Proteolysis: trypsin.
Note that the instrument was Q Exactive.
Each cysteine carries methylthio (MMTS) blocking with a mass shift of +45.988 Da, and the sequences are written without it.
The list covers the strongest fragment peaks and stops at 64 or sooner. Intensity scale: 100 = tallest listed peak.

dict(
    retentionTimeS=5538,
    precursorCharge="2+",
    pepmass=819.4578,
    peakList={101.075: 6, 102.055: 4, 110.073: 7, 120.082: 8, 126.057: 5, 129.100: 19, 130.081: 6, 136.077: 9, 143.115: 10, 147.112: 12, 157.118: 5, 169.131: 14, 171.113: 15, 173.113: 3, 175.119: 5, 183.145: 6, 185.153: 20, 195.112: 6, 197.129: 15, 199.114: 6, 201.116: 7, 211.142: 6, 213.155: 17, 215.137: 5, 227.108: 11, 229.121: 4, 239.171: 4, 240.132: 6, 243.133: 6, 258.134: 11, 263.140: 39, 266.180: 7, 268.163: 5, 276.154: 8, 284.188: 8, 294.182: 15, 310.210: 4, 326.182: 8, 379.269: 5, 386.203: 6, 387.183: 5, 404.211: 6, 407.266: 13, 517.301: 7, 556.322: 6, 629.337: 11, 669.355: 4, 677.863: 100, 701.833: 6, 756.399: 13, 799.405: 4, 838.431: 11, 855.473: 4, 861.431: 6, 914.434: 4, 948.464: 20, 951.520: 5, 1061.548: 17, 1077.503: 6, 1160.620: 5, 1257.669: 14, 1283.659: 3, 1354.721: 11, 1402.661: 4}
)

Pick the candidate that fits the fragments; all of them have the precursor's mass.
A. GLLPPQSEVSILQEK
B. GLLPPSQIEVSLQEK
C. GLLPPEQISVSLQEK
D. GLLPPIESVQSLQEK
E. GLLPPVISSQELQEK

Answer: E, GLLPPVISSQELQEK. The number of matched b and y ions is 10 for A, 10 for B, 10 for C, 10 for D and 13 for E.

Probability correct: 99%
Fragment annotation: {"102.055": "imm E", "147.112": "y1", "171.113": "b2", "195.112": "int PP", "197.129": "int PV", "211.142": "int LP", "243.133": "int EL", "276.154": "y2", "294.182": "int PPV", "310.210": "int PVI", "386.203": "y3-H2O", "387.183": "y3-NH3", "404.211": "y3", "407.266": "int LPPV", "517.301": "y4", "629.337": "y11++", "669.355": "y12-NH3++", "677.863": "y12++", "861.431": "y7", "948.464": "y8", "1061.548": "y9", "1160.620": "y10", "1257.669": "y11", "1354.721": "y12"}